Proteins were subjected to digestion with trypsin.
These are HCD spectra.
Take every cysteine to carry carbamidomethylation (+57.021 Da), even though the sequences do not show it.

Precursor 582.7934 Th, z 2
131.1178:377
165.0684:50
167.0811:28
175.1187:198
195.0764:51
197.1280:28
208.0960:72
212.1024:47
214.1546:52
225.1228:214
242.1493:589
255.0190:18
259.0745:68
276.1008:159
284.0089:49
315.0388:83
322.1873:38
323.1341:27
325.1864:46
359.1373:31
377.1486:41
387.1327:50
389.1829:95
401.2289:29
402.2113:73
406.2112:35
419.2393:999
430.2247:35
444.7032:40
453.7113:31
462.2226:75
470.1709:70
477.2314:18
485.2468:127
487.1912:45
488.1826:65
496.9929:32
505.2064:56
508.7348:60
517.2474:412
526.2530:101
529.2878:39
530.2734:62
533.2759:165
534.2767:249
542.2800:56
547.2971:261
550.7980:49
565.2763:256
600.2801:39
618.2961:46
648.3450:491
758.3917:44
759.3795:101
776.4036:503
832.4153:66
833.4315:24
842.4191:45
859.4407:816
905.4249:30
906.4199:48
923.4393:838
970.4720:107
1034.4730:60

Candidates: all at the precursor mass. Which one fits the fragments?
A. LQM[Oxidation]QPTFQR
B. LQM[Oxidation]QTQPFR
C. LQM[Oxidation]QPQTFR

Option: B; peptide: LQM[Oxidation]QTQPFR. Compare the matched b and y ions: 9 for A, 13 for B and 10 for C.

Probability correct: 99%
Fragment matches: y1 175.1187; a2 214.1546; b2-NH3 225.1228; b2 242.1493; int. QM[Oxidation] 276.1008; y2 322.1873; b3-CH4SO 325.1864; int. M[Oxidation]QT-H2O 359.1373; int. M[Oxidation]QT 377.1486; b3 389.1829; y3-H2O 401.2289; y3-NH3 402.2113; y3 419.2393; y7-CH4SO++ 430.2247; y7-NH3++ 453.7113; y7++ 462.2226; int. QM[Oxidation]QT 505.2064; b4 517.2474; y8++ 526.2530; y4-H2O 529.2878; y4-NH3 530.2734; y4 547.2971; precursor-CH4SO++ 550.7980; b5-H2O 600.2801; b5 618.2961; y5 648.3450; y6-H2O 758.3917; y6-NH3 759.3795; y6 776.4036; y7-CH4SO 859.4407; y7-H2O 905.4249; y7-NH3 906.4199; y7 923.4393; y8-NH3 1034.4730